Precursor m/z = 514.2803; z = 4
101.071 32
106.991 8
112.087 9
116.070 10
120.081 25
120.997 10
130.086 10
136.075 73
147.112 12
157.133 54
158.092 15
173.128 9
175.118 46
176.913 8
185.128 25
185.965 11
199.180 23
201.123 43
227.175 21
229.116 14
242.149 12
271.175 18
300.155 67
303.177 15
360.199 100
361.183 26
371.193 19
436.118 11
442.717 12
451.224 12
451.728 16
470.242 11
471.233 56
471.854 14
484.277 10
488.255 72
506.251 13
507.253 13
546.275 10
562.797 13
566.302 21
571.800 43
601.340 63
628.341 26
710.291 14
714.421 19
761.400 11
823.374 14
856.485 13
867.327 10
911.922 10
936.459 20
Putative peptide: LADLASDLLLQYLLQGGAR with an aluminium ion in place of three protons (+23.958 Da); the site is not settled
Confidence: 90%
Protein: Neurosecretory protein VGF (VGF, O15240)
Peak labels: 360.199 is y4, 136.075 is Y immonium, 488.255 is y5, 300.155 is b3, 601.340 is y6, 471.233 is y5-NH3, 157.133 is a2, 175.118 is y1, 201.123 is internal DL-CO, 101.071 is Q immonium, 185.128 is b2, 199.180 is internal LL-CO, 227.175 is internal LL, 936.459 is b9, 371.193 is internal ADLA, 714.421 is y7, 158.092 is y1-NH3, 303.177 is y3, 229.116 is internal DL, 710.291 is b7, 823.374 is b8, 242.149 is internal LQ, 484.277 is b5, 112.087 is R-NH3 immonium

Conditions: Origin (species): Homo sapiens. Sample conditions: strain: VCaP; material: prostate cancer cell line. Protein digestion was performed with trypsin. These are HCD spectra acquired on Q Exactive Plus.